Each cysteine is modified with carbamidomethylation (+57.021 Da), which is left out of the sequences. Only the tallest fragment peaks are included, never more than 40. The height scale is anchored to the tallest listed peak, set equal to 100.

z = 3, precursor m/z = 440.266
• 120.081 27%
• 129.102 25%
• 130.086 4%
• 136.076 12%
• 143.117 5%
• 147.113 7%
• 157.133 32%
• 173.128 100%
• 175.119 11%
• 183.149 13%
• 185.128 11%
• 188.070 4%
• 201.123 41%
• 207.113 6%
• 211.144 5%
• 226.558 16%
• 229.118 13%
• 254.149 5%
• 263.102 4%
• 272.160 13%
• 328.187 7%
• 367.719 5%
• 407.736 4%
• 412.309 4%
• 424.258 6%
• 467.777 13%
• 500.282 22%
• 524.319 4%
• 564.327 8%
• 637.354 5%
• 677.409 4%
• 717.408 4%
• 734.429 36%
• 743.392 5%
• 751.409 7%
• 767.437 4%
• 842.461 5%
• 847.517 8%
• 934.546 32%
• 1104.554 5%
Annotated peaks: 175.12: y1, 564.33: y4, 677.41: y5, 734.43: y6, 367.72: y6(2+), 847.52: y7, 424.26: y7(2+), 934.55: y8, 467.78: y8(2+), 524.32: y9(2+), 201.12: b2, 272.16: b3, 717.41: y6-NH3, 254.15: b3-H2O, 173.13: a2, 157.13: LA-CO internal, 185.13: LA internal, 120.08: imm. F
Peptide call: SLAISLGLNFKR (99%)
Modified residues: none
Molecular formula: C60H103N17O16
Monoisotopic mass: 1317.7769 Da
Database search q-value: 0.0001
Order not fixed by the main ion series: S1-L2, N9-K11

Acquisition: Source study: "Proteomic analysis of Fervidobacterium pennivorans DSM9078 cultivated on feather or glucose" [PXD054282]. In terms of species, the sample is from Fervidobacterium pennivorans DSM 9078. Sample details: strain: DSM 9078; genome: CP003260. Protease used: trypsin. The mass spectrometer used for acquisition was Orbitrap Exploris 480.